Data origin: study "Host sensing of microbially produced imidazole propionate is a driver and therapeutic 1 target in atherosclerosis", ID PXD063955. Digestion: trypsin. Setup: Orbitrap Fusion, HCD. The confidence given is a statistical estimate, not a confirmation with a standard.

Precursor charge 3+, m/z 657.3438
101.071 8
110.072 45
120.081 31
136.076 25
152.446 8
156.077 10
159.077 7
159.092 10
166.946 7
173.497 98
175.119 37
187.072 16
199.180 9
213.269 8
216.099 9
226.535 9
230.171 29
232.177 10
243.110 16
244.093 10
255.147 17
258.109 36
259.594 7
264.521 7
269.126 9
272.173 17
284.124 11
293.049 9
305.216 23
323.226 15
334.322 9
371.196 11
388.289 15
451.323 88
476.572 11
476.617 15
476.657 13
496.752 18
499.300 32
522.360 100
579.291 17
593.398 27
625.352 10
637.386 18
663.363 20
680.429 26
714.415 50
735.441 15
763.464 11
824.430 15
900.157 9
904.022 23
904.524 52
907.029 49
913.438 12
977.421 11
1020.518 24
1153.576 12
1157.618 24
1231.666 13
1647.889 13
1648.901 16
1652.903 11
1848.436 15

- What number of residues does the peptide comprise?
  The peptide is 17 residues long.

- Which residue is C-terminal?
  The residue is lysine (K).

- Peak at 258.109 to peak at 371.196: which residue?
  Measured gap 113.087 versus residue mass 113.084: a match to leucine or isoleucine (L/I).

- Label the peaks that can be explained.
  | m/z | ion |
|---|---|
| 451.323 | y1 +K(+304.21) |
| 522.360 | y2 +A |
| 593.398 | y3 +A |
| 680.429 | y4 +S |
| 187.072 | b2 +AD |
| 258.109 | b3 +A |
| 371.196 | b4 +L |
| 913.438 | b10 |
| 763.464 | y5-H2O |
| 663.363 | y10-H2O(2+) |
| 159.077 | a2 |
| 216.099 | int GAS |
| 101.071 | imm Q |
| 120.081 | imm F |
| 305.216 | cleaved tag |

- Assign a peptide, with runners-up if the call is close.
  ADALQAGASQFETSAAK(+304.21)
ID confidence: near certain
Also possible: none

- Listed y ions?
  y1, y2, y3 and y4.

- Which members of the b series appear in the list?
  b2, b3, b4 and b10.

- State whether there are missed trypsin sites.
  None.